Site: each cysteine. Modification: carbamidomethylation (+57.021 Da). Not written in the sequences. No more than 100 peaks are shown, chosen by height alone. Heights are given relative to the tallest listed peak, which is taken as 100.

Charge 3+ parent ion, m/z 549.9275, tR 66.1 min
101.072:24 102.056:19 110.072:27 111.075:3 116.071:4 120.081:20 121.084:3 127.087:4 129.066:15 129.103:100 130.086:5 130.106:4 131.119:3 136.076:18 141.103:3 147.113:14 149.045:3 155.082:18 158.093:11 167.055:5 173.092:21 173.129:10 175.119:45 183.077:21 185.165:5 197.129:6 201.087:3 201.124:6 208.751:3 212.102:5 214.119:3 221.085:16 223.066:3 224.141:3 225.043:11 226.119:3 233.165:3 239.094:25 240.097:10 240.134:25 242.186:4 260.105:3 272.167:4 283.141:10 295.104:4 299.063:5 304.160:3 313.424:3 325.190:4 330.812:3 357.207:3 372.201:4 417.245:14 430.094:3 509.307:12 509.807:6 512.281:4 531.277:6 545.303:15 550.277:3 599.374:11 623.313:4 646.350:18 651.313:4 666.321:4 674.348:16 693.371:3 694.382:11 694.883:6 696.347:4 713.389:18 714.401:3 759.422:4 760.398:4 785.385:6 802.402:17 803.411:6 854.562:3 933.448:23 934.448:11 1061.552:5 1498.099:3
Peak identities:
101.072  Imm-Q
102.056  a1
158.093  y1-NH3
173.092  a2
175.119  y1
183.077  b2-H2O
201.087  b2
304.160  y2
417.245  y3
531.277  y8++
545.303  y4
651.313  y10-H2O++
674.348  y5
785.385  y6-NH3
802.402  y6
803.411  y6 13C
933.448  y7
934.448  y7 13C
1061.552  y8
Matches:
1) EAGAEEKMQEQLER - high
Calculated monoisotopic mass: 1646.7570 Da | Error: +2.2 ppm | Intensity explained: 33% | Bond coverage: 9 of 13 | Protein: Mitotic spindle assembly checkpoint protein MAD1 (MAD1L1, Q9Y6D9) | Protein's organism: Homo sapiens

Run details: Sampled organism(s): Homo sapiens. Sample details: material: peripheral blood mononuclear cells; treatment: untreated control; extract: nuclear proteins; method: Q Exactive LC-MS/MS. Protease used: trypsin. Fragmentation = HCD.